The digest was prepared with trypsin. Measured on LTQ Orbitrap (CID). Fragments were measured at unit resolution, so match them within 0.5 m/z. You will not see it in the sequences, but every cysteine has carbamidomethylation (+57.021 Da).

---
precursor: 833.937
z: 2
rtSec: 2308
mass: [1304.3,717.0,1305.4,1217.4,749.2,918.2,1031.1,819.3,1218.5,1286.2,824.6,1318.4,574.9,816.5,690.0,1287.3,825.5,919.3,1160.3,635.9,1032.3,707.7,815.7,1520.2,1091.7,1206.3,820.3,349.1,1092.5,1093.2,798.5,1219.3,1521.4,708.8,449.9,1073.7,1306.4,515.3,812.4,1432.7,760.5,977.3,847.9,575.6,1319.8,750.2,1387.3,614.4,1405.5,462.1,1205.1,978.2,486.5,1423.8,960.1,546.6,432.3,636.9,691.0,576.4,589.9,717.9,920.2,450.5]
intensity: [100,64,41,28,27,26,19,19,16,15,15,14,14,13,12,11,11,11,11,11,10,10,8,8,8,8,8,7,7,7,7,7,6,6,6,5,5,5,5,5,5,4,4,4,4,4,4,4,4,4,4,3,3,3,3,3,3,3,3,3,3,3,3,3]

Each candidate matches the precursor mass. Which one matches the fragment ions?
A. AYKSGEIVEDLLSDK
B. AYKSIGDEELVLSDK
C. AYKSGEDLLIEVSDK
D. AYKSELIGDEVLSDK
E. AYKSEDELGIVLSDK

A

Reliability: 99%
Fragment matches:
ion	m/z
y12	1304.3
y13^2	717.0
y12 iso1	1305.4
y11	1217.4
b7	749.2
y8	918.2
y9	1031.1
y7	819.3
y11 iso1	1218.5
y12-18	1286.2
precursor-18^2	824.6
b12	1318.4
y5	574.9
y6	690.0
y12-18 iso1	1287.3
y8 iso1	919.3
y10	1160.3
b6	635.9
y9 iso1	1032.3
y13-18^2	707.7
y7 iso1	820.3
b4	449.9
b9	977.3
b7 iso1	750.2
b13-18	1387.3
b13	1405.5
y4	462.1
b9 iso1	978.2
b9-17	960.1
b6 iso1	636.9
y6 iso1	691.0